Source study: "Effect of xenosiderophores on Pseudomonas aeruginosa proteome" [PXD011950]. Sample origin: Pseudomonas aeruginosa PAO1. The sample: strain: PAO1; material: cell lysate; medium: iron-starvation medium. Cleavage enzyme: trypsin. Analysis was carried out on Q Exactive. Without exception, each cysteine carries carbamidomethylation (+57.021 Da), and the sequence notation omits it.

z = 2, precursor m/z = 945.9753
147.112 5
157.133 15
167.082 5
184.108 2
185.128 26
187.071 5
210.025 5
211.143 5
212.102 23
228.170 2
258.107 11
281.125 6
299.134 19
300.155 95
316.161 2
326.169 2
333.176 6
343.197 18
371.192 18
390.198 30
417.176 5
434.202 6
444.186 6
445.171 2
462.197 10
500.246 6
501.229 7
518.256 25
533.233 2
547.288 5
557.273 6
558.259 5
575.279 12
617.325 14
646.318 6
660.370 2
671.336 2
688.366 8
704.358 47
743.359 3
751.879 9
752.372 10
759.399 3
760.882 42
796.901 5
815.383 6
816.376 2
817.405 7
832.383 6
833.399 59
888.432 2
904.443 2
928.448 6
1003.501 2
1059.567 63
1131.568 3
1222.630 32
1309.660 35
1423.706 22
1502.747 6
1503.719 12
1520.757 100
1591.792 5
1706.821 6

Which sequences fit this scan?
LADAPNSYLLESVQGGEK (99%)

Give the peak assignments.
- 1520.757: y14
- 300.155: b3
- 1059.567: y10
- 833.399: y8
- 704.358: y7
- 760.882: y14^2+
- 1309.660: y12
- 1222.630: y11
- 390.198: y4
- 185.128: b2
- 518.256: y5
- 212.102: int(PN)
- 1423.706: y13
- 299.134: int(PNS)
- 371.192: b4
- 343.197: a4
- 157.133: a2
- 617.325: y6
- 575.279: int(PNSYL)
- 1503.719: y14-NH3
- 258.107: int(ADA)
- 752.372: y14-NH3^2+
- 462.197: int(PNSY)
- 751.879: y14-H2O^2+
- 688.366: int(PNSYLL)
- 501.229: y5-NH3
- 815.383: y8-H2O
- 832.383: b8
- 1706.821: y16
- 333.176: y3
- 281.125: int(PNS-H2O)
- 928.448: b9-NH3
- 500.246: y5-H2O
- 1502.747: y14-H2O
- 147.112: y1
- 1591.792: y15
- 187.071: int(AD)
- 816.376: y8-NH3
- 184.108: int(PN-CO)

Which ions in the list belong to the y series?
y1, y3, y4, y5, y6, y7, y8, y10, y11, y12, y13, y14, y15 and y16.

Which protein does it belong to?
Anthranilate synthase component 1 (trpE, P20580), residues 37 to 54.